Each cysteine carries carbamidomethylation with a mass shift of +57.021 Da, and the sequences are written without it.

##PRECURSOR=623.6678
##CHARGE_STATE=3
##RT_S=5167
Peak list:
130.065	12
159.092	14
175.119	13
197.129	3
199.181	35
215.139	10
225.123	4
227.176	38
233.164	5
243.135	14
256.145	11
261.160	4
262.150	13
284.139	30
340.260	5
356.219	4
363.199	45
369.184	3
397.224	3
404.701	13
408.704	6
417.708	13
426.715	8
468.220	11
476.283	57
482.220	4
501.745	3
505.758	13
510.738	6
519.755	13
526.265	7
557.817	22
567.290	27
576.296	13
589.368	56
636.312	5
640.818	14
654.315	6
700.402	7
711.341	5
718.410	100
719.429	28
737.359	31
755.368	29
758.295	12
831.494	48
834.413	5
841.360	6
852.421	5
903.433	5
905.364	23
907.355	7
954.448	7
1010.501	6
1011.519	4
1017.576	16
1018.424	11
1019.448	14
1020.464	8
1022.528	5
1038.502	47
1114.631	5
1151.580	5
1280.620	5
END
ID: TSAHAVSTPWIELLTSR
Est. probability: 0.99
Formula: C83H133N23O26
Calculated mass: 1867.9792 Da
Mass error: +1.3 ppm
Cleavages seen: 12 of 16
From protein: Sialin (WBGene00276448, A0A2A6CHK6)
Residues: 297-313
Neutral mass: 1867.982 Da
Stretches of unproven order: T1-A5
Peak assignments: 718.41 [y6]; 476.28 [y4]; 589.37 [y5]; 831.49 [y7]; 1038.50 [b10]; 363.20 [y3]; 227.18 [int. LL]; 199.18 [int. LL-CO]; 737.36 [b8-H2O]; 284.14 [int. PW]; 755.37 [b8]; 567.29 [b6]; 557.82 [y9²⁺]; 1017.58 [y8]; 159.09 [imm(W)]; 243.14 [int. IE]; 640.82 [b12²⁺]; 519.76 [b10²⁺]; 262.15 [y2]; 576.30 [b11²⁺]; 175.12 [y1]; 417.71 [b9-H2O²⁺]; 256.15 [int. PW-CO]; 468.22 [b5]; 215.14 [int. LT]; 426.72 [b9²⁺]; 526.27 [int. PWIE]; 700.40 [y6-H2O]; 654.32 [b7]; 1010.50 [a10]; 1114.63 [y9]; 1151.58 [b11]; 1280.62 [b12]; 852.42 [b9]; 636.31 [b7-H2O]; 834.41 [b9-H2O]; 356.22 [int. IEL]; 225.12 [int. IE-H2O]; 197.13 [int. LT-H2O]; 397.22 [int. PWI]; 369.18 [b8-H2O²⁺]

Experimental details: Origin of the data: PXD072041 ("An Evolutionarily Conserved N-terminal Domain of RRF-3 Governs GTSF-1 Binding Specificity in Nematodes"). Organisms in this study: Caenorhabditis briggsae and Pristionchus pacificus. The sample: material: whole animals (gravid adults); genotype: wild type; treatment: IgG control (rabbit IgG); time: adult; extract: immunoprecipitation. The peptides come from proteins digested with trypsin. Instrument = Q Exactive Plus; fragmentation = HCD.